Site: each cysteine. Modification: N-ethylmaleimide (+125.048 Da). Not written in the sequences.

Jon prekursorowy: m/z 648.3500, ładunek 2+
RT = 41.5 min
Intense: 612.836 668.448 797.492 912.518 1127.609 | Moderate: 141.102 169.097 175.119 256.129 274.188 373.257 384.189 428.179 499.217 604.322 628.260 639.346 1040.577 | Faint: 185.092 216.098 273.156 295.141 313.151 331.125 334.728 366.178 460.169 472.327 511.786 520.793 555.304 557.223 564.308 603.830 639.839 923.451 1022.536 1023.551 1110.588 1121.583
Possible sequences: {"APSQDEPVVVVR": 0.99}
Formula: C56H94N16O19
Calculated mass: 1294.6881 Da
Precursor error: -2.1 ppm
Explained intensity: 99%
Protein: Eukaryotic translation initiation factor 3 subunit C (NIP1, A0A061B3B0)
Measured neutral mass: 1294.685 Da
Fragment annotation: 141.102 is a2; 169.097 is b2; 175.119 is y1; 185.092 is internal PS; 216.098 is internal SQ; 256.129 is b3; 274.188 is y2; 295.141 is internal PSQ-H2O; 313.151 is internal PSQ; 331.125 is internal SQD; 334.728 is y6^2; 366.178 is b4-H2O; 373.257 is y3; 384.189 is b4; 428.179 is internal PSQD; 460.169 is internal SQDE; 472.327 is y4; 499.217 is b5; 511.786 is y9-H2O^2; 520.793 is y9^2; 555.304 is y10-H2O^2; 557.223 is internal PSQDE; 564.308 is y10^2; 603.830 is y11-H2O^2; 604.322 is y11-NH3^2; 612.836 is y11^2; 628.260 is b6; 639.346 is p-H2O^2; 639.839 is p-NH3^2; 668.448 is y6; 797.492 is y7; 912.518 is y8; 923.451 is b9; 1023.551 is y9-NH3; 1040.577 is y9; 1110.588 is y10-NH3; 1121.583 is b11; 1127.609 is y10

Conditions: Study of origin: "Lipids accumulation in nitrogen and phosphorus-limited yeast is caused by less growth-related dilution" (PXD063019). The study covers Yarrowia lipolytica and Rhodotorula toruloides. The sample: strain: IFO0880; material: cells; method: label-free data-dependent acquisition, Orbitrap Fusion Lumos. Proteins were proteolysed with trypsin. Fragmentation used: HCD.